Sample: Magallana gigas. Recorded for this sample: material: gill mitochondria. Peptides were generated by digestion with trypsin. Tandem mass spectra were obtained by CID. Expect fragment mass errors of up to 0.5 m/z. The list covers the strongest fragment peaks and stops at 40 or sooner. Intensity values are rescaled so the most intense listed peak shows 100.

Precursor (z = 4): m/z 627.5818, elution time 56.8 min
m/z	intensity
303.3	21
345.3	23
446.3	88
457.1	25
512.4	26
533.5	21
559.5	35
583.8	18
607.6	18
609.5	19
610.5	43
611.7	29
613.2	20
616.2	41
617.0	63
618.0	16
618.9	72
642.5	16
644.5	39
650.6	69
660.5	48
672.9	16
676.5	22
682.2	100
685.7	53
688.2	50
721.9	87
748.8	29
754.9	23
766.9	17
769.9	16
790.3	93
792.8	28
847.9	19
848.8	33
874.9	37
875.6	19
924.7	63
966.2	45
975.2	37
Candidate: ISAFDSRDPSKNTLTDVTITVAR (0.90)
PTMs: none
Precursor error: -1.8 ppm
Cleavages seen: 8 of 22
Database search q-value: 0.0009
Protein match: Protocadherin Fat 4 (CGI_10011029, K1QB61)
Order not shown by the fragments: I1-S2, A3-L14, T15-D16, A22-R23
Fragment assignments: 345.3 = y3, 446.3 = y4, 559.5 = y5, 660.5 = y6, 769.9 = y21³⁺, 766.9 = b14²⁺, 874.9 = b16²⁺, 583.8 = b16³⁺, 924.7 = b17²⁺, 617.0 = b17³⁺, 975.2 = b18²⁺, 650.6 = b18³⁺, 688.2 = b19³⁺, 721.9 = b20³⁺, 754.9 = b21³⁺, 642.5 = y6-H2O, 966.2 = b18-H2O²⁺